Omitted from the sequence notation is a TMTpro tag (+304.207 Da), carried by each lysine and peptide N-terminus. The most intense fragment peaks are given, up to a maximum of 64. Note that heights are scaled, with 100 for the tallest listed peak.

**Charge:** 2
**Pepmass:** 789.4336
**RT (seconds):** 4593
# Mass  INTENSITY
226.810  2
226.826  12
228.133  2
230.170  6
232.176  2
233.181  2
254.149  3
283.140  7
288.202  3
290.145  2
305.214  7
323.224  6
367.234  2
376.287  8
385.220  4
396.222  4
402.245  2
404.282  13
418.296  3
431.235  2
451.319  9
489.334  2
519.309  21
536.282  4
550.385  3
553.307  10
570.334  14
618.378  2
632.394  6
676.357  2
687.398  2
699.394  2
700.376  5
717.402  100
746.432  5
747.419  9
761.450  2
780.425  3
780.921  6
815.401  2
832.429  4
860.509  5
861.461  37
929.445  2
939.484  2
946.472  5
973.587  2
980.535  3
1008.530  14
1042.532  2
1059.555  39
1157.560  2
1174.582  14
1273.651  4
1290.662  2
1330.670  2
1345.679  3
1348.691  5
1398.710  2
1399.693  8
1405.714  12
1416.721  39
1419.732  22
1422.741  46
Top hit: VDLNDFPANLR
Match probability: 99%
Elemental formula: C64[13C]7H113N17[15N]2O21 | Theoretical neutral mass: 1576.8534 Da | Mass error: -0.5 ppm | Share of listed intensity explained: 60% | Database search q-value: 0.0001 | Taxon: Bdellovibrio bacteriovorus | Order not shown by the fragments: P7-A8, L10-R11
Fragment assignments: 228.133 internal LN; 283.140 internal PAN; 288.202 y2; 305.214 intact tag; 376.287 a1; 385.220 y3-NH3; 396.222 internal PANL; 402.245 y3; 404.282 b1; 519.309 b2; 553.307 y5-NH3; 570.334 y5; 632.394 b3; 700.376 y6-NH3; 717.402 y6; 746.432 b4; 780.425 p-H2O++; 780.921 p-NH3++; 815.401 y7-NH3; 832.429 y7; 861.461 b5; 929.445 y8-NH3; 946.472 y8; 980.535 a6; 1008.530 b6; 1042.532 y9-NH3; 1059.555 y9; 1157.560 y10-NH3; 1174.582 y10; 1290.662 b9

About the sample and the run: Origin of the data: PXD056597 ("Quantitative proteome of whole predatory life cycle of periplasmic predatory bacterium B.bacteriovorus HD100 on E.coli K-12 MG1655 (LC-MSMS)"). Sample organism: Bdellovibrio bacteriovorus HD100. Recorded for this sample: strain: HD100 and K-12 MG1655; material: cell pellet; genotype: wild type; medium: Ca/HEPES buffer. The sample was digested using trypsin. The mass spectrometer used for acquisition was Orbitrap Fusion Lumos.